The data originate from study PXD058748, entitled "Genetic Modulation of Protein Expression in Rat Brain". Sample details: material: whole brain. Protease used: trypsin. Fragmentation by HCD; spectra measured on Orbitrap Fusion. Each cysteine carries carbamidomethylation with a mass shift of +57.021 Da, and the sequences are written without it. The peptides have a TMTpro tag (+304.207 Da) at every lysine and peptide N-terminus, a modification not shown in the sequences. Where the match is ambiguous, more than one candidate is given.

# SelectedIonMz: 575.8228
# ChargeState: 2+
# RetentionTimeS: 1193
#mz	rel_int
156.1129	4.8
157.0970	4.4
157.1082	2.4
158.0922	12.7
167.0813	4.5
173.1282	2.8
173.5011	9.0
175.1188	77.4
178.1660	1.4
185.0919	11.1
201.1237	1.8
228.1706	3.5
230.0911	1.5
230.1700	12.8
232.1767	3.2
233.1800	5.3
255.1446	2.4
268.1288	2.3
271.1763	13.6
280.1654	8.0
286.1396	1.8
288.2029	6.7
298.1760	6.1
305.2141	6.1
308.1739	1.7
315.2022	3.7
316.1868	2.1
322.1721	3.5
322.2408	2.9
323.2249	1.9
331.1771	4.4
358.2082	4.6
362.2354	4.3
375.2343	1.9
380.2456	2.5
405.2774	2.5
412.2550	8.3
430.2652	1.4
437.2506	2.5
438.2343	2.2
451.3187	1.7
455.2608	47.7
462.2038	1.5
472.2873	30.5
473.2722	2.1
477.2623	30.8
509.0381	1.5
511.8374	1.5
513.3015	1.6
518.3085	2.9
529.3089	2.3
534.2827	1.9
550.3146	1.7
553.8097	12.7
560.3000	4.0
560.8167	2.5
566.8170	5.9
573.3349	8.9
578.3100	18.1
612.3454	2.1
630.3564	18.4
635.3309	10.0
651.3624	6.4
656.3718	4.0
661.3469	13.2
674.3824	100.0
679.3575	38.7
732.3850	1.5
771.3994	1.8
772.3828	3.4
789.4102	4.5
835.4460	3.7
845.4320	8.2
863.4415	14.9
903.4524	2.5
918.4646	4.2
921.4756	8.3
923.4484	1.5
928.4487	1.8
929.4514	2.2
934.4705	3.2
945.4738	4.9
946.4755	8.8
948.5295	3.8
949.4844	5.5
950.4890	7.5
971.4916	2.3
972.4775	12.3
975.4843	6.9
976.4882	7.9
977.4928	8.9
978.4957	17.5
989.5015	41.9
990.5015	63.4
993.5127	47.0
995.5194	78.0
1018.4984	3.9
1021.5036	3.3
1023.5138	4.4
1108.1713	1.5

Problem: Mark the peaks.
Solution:
m/z 175.12: y1 +R
m/z 288.20: y2 +L
m/z 375.23: y3 +S
m/z 472.29: y4 +P
m/z 573.33: y5 +T
m/z 674.38: y6 +T
m/z 789.41: y7 +D
m/z 362.24: b1 +G
m/z 477.26: b2 +D
m/z 578.31: b3 +T
m/z 679.36: b4 +T
m/z 863.44: b6 +PS
m/z 157.11: y1-H2O
m/z 158.09: y1-NH3
m/z 271.18: y2-NH3
m/z 358.21: y3-NH3
m/z 455.26: y4-NH3
m/z 656.37: y6-H2O
m/z 771.40: y7-H2O
m/z 772.38: y7-NH3
m/z 560.30: b3-H2O
m/z 661.35: b4-H2O
m/z 845.43: b6-H2O
m/z 550.31: a3
m/z 651.36: a4
m/z 835.45: a6
m/z 566.82: precursor-H2O²⁺
m/z 157.10: internal-PS-CO
m/z 167.08: internal-PS-H2O
m/z 173.13: internal-SL-CO
m/z 185.09: internal-PS
m/z 201.12: internal-SL
m/z 268.13: internal-TPS-H2O
m/z 280.17: internal-PSL-H2O
m/z 286.14: internal-TPS
m/z 298.18: internal-PSL
m/z 305.21: whole tag

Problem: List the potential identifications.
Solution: GDTTPSLR, 0.99

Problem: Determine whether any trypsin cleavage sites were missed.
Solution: There are none.